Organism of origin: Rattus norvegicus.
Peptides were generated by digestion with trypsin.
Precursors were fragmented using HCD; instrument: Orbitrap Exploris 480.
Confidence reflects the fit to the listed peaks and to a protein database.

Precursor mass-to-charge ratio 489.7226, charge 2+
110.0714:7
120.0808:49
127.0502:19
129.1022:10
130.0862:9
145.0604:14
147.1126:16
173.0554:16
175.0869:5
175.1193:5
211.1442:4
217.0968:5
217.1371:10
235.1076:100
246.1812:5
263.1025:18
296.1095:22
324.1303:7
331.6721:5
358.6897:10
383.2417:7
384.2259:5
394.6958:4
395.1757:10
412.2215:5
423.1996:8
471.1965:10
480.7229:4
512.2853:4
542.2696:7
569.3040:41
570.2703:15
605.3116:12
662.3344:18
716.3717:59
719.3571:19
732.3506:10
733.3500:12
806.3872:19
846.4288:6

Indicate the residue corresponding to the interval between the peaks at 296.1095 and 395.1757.
Here the gap is 99.0662, a match for valine (V) with its residue mass of 99.0684.

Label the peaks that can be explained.
- 147.1126: y1 +K
- 296.1095: y2 +C[+45.9877]
- 395.1757: y3 +V
- 605.3116: y5 +PL
- 662.3344: y6 +G
- 331.6721: y6^2+
- 719.3571: y7 +G
- 806.3872: y8 +S
- 173.0554: b2 +GD
- 129.1022: y1-H2O
- 130.0862: y1-NH3
- 394.6958: y8-H2O^2+
- 145.0604: a2

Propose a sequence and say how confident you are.
GDSGGPLVC[+45.9877]K, 0.99

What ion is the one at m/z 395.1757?
The ion y3 gives the peak at m/z 395.1757; it corresponds to the last 3 residues (VCK), charge 1+.

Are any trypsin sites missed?
No site was missed.

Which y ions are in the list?
y1, y2, y3, y5, y6, y7 and y8.